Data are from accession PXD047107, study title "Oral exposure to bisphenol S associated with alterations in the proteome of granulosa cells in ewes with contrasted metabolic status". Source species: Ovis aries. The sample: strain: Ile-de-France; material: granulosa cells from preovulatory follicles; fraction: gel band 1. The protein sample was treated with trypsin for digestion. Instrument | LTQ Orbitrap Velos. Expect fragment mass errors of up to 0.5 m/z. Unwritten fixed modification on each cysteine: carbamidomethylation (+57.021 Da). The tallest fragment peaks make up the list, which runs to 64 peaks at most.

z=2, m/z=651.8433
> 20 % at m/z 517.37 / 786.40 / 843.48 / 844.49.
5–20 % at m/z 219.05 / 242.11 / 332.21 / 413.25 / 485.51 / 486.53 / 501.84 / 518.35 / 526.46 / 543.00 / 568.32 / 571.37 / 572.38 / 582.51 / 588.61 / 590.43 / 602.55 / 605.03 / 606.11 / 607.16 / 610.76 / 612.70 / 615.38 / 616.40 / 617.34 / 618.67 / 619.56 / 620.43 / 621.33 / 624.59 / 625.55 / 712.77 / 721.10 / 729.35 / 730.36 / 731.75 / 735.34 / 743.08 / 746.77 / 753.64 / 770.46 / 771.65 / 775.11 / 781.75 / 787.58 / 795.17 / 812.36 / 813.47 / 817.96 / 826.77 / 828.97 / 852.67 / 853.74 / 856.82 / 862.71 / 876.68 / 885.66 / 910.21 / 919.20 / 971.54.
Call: AFLKGGPDGPSTR, probability 99%
Modifications: none; Molecular formula: C57H91N17O18; Intensity explained: 47%; Backbone bonds with an ion: 5 of 12; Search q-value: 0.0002; Residues the ladder does not order: A1-F2, P7-R13
Peak assignments: y(7) (729.35) | y(8) (786.40) | y(9) (843.48) | y(10) (971.54) | y(10)++ (486.53) | b(2) (219.05) | b(3) (332.21) | y(6)-NH3 (615.38) | b(5) or y(5) (517.37) | y(7) M+1 (730.36) | y(8) M+1 (787.58) | y(9) M+1 (844.49)